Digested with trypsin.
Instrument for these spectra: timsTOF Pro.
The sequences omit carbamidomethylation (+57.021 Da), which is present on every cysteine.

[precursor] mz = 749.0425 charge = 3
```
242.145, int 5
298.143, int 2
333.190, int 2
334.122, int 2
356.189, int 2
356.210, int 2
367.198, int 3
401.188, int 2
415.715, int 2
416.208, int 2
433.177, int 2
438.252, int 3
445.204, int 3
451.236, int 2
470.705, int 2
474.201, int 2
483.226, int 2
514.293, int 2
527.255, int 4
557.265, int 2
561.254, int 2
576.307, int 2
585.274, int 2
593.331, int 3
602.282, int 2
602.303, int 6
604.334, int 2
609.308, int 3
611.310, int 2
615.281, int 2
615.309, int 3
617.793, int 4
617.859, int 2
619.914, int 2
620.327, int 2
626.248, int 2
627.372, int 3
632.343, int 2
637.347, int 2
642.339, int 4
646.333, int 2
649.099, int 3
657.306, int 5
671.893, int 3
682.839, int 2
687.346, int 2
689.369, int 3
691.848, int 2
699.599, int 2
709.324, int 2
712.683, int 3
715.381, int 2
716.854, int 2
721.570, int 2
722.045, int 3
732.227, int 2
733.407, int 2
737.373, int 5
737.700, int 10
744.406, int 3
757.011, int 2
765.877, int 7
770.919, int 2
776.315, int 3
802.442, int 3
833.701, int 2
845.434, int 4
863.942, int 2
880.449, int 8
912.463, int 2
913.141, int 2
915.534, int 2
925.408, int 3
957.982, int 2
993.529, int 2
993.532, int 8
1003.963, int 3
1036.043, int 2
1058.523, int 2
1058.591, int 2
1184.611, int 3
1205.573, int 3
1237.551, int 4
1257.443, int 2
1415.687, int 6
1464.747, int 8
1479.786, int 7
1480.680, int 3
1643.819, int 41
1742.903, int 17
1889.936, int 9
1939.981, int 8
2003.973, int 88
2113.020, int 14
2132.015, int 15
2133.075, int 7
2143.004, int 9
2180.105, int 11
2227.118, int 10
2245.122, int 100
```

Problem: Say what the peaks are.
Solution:
b3	356.189
y6 2+	367.198
b5-NH3	585.274
b5	602.303
y5	604.334
y10-H2O 2+	620.327
b6	715.381
y13 2+	765.877
y7	880.449
y8	993.532
y14	1643.819
y15	1742.903
y16	1889.936
y17-CH4SO	1939.981
y17	2003.973
y18	2132.015
p	2245.122

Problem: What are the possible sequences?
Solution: IQNM[+15.9949]VIDASTYLFEATEKR (secure, 99%)

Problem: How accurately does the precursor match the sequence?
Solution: The deviation from the calculated m/z of 749.0438 is -1.8 ppm.